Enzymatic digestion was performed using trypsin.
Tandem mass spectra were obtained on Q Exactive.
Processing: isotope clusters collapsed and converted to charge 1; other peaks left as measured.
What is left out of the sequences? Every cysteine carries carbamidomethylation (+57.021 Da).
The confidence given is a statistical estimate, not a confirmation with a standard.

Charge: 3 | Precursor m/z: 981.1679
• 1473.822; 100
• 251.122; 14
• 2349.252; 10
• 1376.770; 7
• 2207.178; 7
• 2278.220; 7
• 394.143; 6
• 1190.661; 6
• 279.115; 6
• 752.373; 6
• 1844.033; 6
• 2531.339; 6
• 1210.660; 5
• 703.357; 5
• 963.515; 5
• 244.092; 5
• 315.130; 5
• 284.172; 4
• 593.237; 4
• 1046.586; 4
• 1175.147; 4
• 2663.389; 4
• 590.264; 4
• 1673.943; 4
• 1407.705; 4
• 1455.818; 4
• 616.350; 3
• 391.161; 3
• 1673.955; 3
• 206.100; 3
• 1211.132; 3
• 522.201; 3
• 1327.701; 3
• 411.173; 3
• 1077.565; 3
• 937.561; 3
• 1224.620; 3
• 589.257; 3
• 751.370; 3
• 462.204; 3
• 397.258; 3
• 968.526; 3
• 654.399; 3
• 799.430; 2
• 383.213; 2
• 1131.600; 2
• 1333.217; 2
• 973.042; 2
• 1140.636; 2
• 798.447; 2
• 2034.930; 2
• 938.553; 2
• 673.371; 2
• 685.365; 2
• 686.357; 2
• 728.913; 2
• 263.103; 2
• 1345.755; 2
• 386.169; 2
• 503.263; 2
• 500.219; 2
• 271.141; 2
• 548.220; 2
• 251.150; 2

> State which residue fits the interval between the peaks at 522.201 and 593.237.
gap=71.036; residue=alanine (A); residue mass=71.037

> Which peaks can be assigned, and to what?
y13 = 1473.822, a2 = 251.122, y22 = 2349.252, y12 = 1376.770, y20 = 2207.178, y21 = 2278.220, b3 = 394.143, b2 = 279.115, y17 = 1844.033, y24-NH3 = 2531.339, y23++ = 1210.660, internal DQ = 244.092, internal DQA = 315.130, y2 = 284.172, b5 = 593.237, y19++ = 1046.586, y22++ = 1175.147, y25 = 2663.389, y15 = 1673.943, y13-H2O = 1455.818, internal FDQ = 391.161, b4 = 522.201, y3 = 397.258, y6 = 654.399, y18++ = 973.042, y13-NH3++ = 728.913, internal FD = 263.103, internal DQAA = 386.169, internal QAA = 271.141, internal HL = 251.150

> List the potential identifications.
MFDQAAADFTGISLPPEHLFVSAVLHK, confident

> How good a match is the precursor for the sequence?
The calculated m/z equals 981.1687; accordingly, the error equals -0.9 ppm.

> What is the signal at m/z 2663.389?
The peak at m/z 2663.389 comes from y25, that is, the last 25 residues (DQAAADFTGISLPPEHLFVSAVLHK), charge 1+.

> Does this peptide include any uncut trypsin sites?
No.